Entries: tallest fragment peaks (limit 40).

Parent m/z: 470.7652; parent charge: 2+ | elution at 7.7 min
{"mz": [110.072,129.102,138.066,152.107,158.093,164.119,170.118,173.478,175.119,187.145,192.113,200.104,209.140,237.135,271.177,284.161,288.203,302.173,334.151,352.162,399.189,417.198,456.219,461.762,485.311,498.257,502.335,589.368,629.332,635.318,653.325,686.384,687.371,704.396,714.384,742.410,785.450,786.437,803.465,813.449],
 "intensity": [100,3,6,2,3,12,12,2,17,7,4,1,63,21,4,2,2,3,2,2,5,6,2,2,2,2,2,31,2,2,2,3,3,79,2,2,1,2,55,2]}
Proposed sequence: HVDSK[hydroxyisobutyryl]LR
Est. probability: 0.90
Explained intensity: 87%; Cleavages seen: 6 of 6; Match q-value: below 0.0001; Taxon: Mus musculus; Precursor neutral mass: 939.516 Da
What each peak is:
y1	175.119
y2	288.203
y3	502.335
y4	589.368
y5	704.396
y6	803.465
b2	237.135
b3	352.162
b5	653.325
y1-17	158.093
y2-17	271.177
y3-17	485.311
y5-18	686.384
y5-17	687.371
y6-18	785.450
y6-17	786.437
b3-18	334.151
b5-18	635.318
a2	209.140
p-18^2	461.762
int. SK[hydroxyisobutyryl]-18	284.161
int. SK[hydroxyisobutyryl]	302.173
int. DSK[hydroxyisobutyryl]-18	399.189
int. DSK[hydroxyisobutyryl]	417.198
Imm-H	110.072

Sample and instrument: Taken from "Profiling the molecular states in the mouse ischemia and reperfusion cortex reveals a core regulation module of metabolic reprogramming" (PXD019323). Biological source: Mus musculus. Cleaved with trypsin. Instrument and fragmentation method: Q Exactive Plus, HCD.